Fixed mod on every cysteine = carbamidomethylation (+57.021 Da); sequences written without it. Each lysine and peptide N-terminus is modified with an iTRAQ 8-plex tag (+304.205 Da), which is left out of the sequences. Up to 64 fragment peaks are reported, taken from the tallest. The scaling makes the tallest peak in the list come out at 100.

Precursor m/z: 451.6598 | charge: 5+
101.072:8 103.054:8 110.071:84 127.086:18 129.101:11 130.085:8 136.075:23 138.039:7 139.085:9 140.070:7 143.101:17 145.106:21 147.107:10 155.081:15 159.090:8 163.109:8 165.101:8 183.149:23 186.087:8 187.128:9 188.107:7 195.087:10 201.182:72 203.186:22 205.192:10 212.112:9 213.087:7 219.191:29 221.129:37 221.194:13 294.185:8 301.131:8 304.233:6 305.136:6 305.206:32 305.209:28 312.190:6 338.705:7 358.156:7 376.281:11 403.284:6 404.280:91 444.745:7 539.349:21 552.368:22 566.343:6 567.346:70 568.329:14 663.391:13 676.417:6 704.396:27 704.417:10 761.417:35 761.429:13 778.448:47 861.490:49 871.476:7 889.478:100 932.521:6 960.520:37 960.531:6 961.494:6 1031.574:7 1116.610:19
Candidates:
1. VYHGQAVGPITFQTK (confidence 0.99)
Modified residues: only the fixed ones | Formula: C90[13C]14H164N26[15N]2O27 | Calculated monoisotopic mass: 2253.2731 Da | Precursor error: -4.6 ppm | Intensity explained: 53% | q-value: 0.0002 | Precursor neutral mass: 2253.263 Da
Fragment ions:
ion	m/z
immonium Q	101.072
immonium H	110.071
int. GP-CO	127.086
immonium Y	136.075
int. GP	155.081
int. GQ	186.087
int. HG	195.087
int. YH	301.131
int. PIT	312.190
a1	376.281
b1	404.280
a2	539.349
y2	552.368
b2	567.346
y3-NH3	663.391
a3	676.417
b3	704.396
b4	761.429
a5	861.490
b5-H2O	871.476
b5	889.478
a6	932.521
b6	960.520
b8	1116.610

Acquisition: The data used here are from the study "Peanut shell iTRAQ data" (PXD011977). The biological material was derived from Arachis hypogaea. The sample: run type: fraction series; material: shell; extract: high-pH reversed-phase peptide fraction; itraq channels: mixed treatment conditions. Proteins were subjected to digestion with trypsin. What were the spectra measured on? TripleTOF 5600.